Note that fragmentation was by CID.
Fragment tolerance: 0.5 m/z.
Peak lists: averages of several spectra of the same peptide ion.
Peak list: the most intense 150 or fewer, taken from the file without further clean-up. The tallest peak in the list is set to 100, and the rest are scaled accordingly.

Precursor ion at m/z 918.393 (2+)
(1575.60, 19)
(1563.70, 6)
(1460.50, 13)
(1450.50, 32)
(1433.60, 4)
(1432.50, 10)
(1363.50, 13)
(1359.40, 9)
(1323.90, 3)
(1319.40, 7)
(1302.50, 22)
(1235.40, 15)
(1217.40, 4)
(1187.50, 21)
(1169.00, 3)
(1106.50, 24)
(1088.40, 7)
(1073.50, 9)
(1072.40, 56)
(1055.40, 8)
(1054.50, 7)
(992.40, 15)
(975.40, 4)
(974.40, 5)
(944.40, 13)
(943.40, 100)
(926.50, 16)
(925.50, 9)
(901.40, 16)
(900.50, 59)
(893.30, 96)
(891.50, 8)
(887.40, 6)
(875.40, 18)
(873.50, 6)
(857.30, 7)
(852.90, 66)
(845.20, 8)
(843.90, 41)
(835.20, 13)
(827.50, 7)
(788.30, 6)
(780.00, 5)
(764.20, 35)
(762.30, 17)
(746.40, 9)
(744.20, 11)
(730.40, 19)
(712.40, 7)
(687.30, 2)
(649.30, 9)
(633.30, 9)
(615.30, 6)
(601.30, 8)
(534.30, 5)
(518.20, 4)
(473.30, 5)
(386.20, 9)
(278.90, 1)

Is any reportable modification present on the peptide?
Nope.

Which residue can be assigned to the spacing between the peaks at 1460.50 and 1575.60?
The difference is 115.10, which corresponds to aspartate (D), residue mass 115.03.

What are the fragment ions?
y5 = 534.30, y6 = 649.30, y7 = 764.20, y8 = 893.30, y9 = 992.40, y10 = 1106.50, y11 = 1235.40, y12 = 1363.50, y13 = 1450.50, y14 = 1563.70, b4 = 386.20, b5 = 473.30, b6 = 601.30, b7 = 730.40, b9 = 943.40, b10 = 1072.40, b11 = 1187.50, b12 = 1302.50, b13 = 1359.40, b14 = 1460.50, b15 = 1575.60, y9-H2O = 974.40, y10-H2O = 1088.40, y11-H2O = 1217.40, y13-H2O = 1432.50, b7-H2O = 712.40, b9-H2O = 925.50, b10-H2O = 1054.50, b10-NH3 = 1055.40, b9 M+1 = 944.40, y9-H2O M+1 = 975.40, b10 M+1 = 1073.50

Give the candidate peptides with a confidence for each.
SGQLSQENVEDDGTDEL
P(correct): 99%

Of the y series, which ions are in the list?
y5, y6, y7, y8, y9, y10, y11, y12, y13 and y14.

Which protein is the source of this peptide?
Peptidyl-prolyl cis-trans isomerase B (cyp4, O94273), residues 185 to 201.

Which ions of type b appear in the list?
b4, b5, b6, b7, b9, b10, b11, b12, b13, b14 and b15.